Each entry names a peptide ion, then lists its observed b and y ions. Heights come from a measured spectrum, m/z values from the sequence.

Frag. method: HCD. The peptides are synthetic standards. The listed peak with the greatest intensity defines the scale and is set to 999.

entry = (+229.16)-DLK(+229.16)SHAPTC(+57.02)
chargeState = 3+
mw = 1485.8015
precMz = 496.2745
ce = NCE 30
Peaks
179.048=320 [y1]
280.096=120 [y2]
345.197=90 [b1]
377.149=430 [y3]
408.273=30 [b3^2+]
448.186=80 [y4]
451.789=90 [b4^2+]
458.281=40 [b2]
520.319=729 [b5^2+]
555.837=999 [b6^2+]
571.813=20 [y8^2+]
654.887=80 [b8^2+]

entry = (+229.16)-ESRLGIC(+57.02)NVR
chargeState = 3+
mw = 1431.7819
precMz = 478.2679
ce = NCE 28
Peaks
175.119=559 [y1]
274.187=70 [y2]
274.634=50 [y4^2+]
301.677=300 [b3^2+]
331.176=30 [y5^2+]
358.219=30 [b4^2+]
359.213=250 [b1]
386.729=90 [b5^2+]
388.230=130 [y3]
416.229=20 [y7^2+]
443.271=260 [b6^2+]
446.245=80 [b2]
494.279=20 [y8^2+]
523.287=280 [b7^2+]
537.795=679 [y9^2+]
548.261=689 [y4]
580.308=999 [b8^2+]
629.842=290 [b9^2+]
661.345=150 [y5]
718.366=509 [y6]
831.451=240 [y7]
1159.609=40 [b8]

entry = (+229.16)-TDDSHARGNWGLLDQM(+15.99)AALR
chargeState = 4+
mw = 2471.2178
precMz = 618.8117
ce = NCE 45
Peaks
175.119=652 [y1]
288.203=168 [y2]
331.218=95 [b1]
357.179=42 [b8^3+]
359.240=231 [y3]
393.185=147 [b5^2+]
395.193=42 [b9^3+]
428.704=53 [b6^2+]
430.277=579 [y4]
446.245=284 [b2]
476.227=53 [b11^3+]
506.754=105 [b7^2+]
535.265=42 [b8^2+]
561.272=799 [b3]
577.313=105 [y5]
592.286=463 [b9^2+]
648.304=200 [b4]
685.326=189 [b10^2+]
705.336=116 [b17^3+]
713.837=999 [b11^2+]
770.379=126 [b12^2+]
785.363=116 [b5]
820.398=105 [y7]
826.921=32 [b13^2+]
856.400=74 [b6]
884.434=74 [b14^2+]
933.482=32 [y8]
1183.565=32 [b9]
1426.666=21 [b11]

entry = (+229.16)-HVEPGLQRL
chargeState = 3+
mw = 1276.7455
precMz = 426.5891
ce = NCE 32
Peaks
184.118=70 [b1^2+]
233.652=70 [b2^2+]
288.203=30 [y2]
298.174=170 [b3^2+]
342.214=380 [y6^2+]
346.700=40 [b4^2+]
367.229=999 [b1]
375.211=10 [b5^2+]
416.262=120 [y3]
466.298=350 [b2]
529.346=90 [y4]
586.367=400 [y5]
595.340=270 [b3]
683.420=599 [y6]
749.414=10 [b5]
812.462=20 [y7]

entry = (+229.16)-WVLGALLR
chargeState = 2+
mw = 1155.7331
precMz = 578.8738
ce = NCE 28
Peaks
175.119=999 [y1]
288.203=40 [y2]
401.287=30 [y3]
416.250=450 [b1]
472.324=30 [y4]
515.318=300 [b2]
529.346=150 [y5]
628.402=160 [b3]
642.430=250 [y6]
685.423=90 [b4]
741.498=330 [y7]
756.461=280 [b5]
869.545=350 [b6]
982.629=220 [b7]

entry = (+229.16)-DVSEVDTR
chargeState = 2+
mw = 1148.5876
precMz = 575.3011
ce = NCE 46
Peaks
175.119=280 [y1]
276.167=999 [y2]
345.197=350 [b1]
391.194=10 [y3]
444.266=110 [b2]
490.262=20 [y4]
531.298=140 [b3]
660.340=230 [b4]
706.337=10 [y6]
759.409=30 [b5]
805.405=70 [y7]
874.436=80 [b6]

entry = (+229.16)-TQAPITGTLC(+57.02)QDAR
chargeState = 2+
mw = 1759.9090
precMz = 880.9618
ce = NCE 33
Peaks
175.119=180 [y1]
246.156=999 [y2]
331.218=320 [b1]
361.183=40 [y3]
459.276=529 [b2]
489.242=30 [y4]
530.314=639 [b3]
616.309=20 [y11^2+]
627.366=40 [b4]
649.272=40 [y5]
740.450=150 [b5]
762.356=30 [y6]
841.498=100 [b6]
863.404=40 [y7]
898.520=40 [b7]
920.425=100 [y8]
999.567=80 [b8]
1021.473=110 [y9]
1112.651=60 [b9]
1134.557=20 [y10]
1231.610=420 [y11]
1272.682=20 [b10]
1302.647=120 [y12]
1430.706=70 [y13]
1515.767=110 [b12]
1586.805=20 [b13]

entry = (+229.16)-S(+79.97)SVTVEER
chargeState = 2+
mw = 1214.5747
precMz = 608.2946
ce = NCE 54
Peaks
175.119=999 [y1]
304.162=559 [y2]
397.169=60 [b1]
433.204=50 [y3]
532.273=40 [y4]
583.269=30 [b3]
633.320=40 [y5]
732.389=20 [y6]

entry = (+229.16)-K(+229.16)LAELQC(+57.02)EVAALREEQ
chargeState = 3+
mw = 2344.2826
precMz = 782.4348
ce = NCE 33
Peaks
147.076=180 [y1]
276.119=10 [y2]
294.218=100 [b1^2+]
350.760=140 [b2^2+]
386.278=250 [b3^2+]
405.162=20 [y3]
450.800=919 [b4^2+]
507.342=629 [b5^2+]
561.263=130 [y4]
571.371=999 [b6^2+]
587.428=60 [b1]
602.785=20 [y10^2+]
651.386=350 [b7^2+]
666.814=10 [y11^2+]
674.347=140 [y5]
700.512=30 [b2]
715.908=859 [b8^2+]
745.384=270 [y6]
765.442=480 [b9^2+]
771.549=40 [b3]
800.960=290 [b10^2+]
816.421=519 [y7]
836.479=170 [b11^2+]
893.021=40 [b12^2+]
900.592=110 [b4]
915.489=260 [y8]
971.071=10 [b13^2+]
1013.676=70 [b5]
1035.593=10 [b14^2+]
1044.532=160 [y9]
1100.114=50 [b15^2+]
1141.734=60 [b6]
1204.563=230 [y10]
1332.621=60 [y11]
1445.705=30 [y12]